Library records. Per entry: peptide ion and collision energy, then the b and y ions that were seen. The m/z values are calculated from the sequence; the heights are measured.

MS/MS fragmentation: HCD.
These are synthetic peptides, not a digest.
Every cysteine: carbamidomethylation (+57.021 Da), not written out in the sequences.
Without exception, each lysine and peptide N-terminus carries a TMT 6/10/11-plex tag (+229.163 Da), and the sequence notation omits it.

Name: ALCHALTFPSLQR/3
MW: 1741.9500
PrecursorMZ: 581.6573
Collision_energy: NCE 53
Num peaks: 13
175.119 27 y1
301.207 98 b1
303.178 5 y2
356.194 16 b4^2
391.713 5 b5^2
414.291 100 b2
416.262 2 y3
503.294 7 y4
574.322 100 b3
600.346 16 y5
711.381 5 b4
747.415 2 y6
848.462 2 y7

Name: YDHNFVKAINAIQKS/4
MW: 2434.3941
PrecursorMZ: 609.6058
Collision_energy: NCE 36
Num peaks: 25
106.050 6 y1
323.163 28 b3^2
380.185 99 b4^2
453.719 42 b5^2
454.924 44 b7^3
463.308 46 y2
478.603 89 b8^3
503.253 8 b6^2
508.260 34 b2
516.298 11 b9^3
554.312 44 b10^3
577.991 30 b11^3
591.366 100 y3
645.319 24 b3
681.882 7 b7^2
704.450 24 y4
715.958 12 y9^2
717.401 18 b8^2
765.493 5 y10^2
773.943 7 b9^2
775.488 9 y5
830.964 20 b10^2
839.027 10 y11^2
866.483 15 b11^2
889.530 22 y6

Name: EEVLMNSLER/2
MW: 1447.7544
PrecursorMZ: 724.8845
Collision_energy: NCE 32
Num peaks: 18
175.119 100 y1
304.162 5 y2
359.213 36 b1
417.246 3 y3
488.255 57 b2
504.278 6 y4
587.324 50 b3
618.321 13 y5
700.408 77 b4
749.361 22 y6
831.448 47 b5
862.445 36 y7
945.491 33 b6
961.514 41 y8
1032.523 39 b7
1090.556 46 y9
1145.607 14 b8
1274.650 46 b9